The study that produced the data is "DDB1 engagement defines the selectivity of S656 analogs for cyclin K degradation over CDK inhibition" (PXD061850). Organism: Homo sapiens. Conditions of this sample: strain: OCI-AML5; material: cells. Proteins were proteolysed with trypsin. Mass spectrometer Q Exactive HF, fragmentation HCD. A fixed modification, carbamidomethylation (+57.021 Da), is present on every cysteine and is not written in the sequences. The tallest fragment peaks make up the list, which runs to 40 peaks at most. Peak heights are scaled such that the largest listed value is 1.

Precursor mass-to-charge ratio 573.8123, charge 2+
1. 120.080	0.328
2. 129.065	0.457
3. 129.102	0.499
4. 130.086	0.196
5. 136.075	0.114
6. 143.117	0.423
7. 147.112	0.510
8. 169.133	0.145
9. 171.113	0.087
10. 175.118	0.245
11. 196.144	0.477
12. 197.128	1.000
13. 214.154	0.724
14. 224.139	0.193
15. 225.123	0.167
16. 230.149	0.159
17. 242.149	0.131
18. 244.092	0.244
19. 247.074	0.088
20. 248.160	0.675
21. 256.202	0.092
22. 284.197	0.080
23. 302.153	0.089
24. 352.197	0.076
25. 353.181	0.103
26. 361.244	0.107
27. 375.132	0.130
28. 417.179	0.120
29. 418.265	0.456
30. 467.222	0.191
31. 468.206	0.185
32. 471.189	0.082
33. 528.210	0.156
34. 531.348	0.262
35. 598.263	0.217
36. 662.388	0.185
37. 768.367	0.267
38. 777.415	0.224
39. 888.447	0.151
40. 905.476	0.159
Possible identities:
  QIQDMLGLTK 99%
PTMs: none; Chemical formula: C49H87N13O16S; Calculated mass: 1145.6114 Da; Mass error: -1.2 ppm; Matched intensity: 70%; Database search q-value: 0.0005; Protein match: Protein transport protein Sec23B (SEC23B, Q15437); Position in protein: 199-208; Observed mass: 1145.610 Da; Order not shown by the fragments: Q1-I2
Marked peaks: 147.112 = y1, 248.160 = y2, 361.244 = y3, 418.265 = y4, 531.348 = y5, 662.388 = y6, 777.415 = y7, 905.476 = y8, 242.149 = b2, 129.102 = y1-H2O, 130.086 = y1-NH3, 230.149 = y2-H2O, 888.447 = y8-NH3, 224.139 = b2-H2O, 225.123 = b2-NH3, 352.197 = b3-H2O, 353.181 = b3-NH3, 467.222 = b4-H2O, 468.206 = b4-NH3, 598.263 = b5-H2O, 768.367 = b7-H2O, 214.154 = a2, 143.117 = internal LG-CO, 171.113 = internal LG, 244.092 = internal QD, 247.074 = internal DM, 284.197 = internal LGL, 302.153 = internal MLG, 375.132 = internal QDM, 417.179 = internal DMLG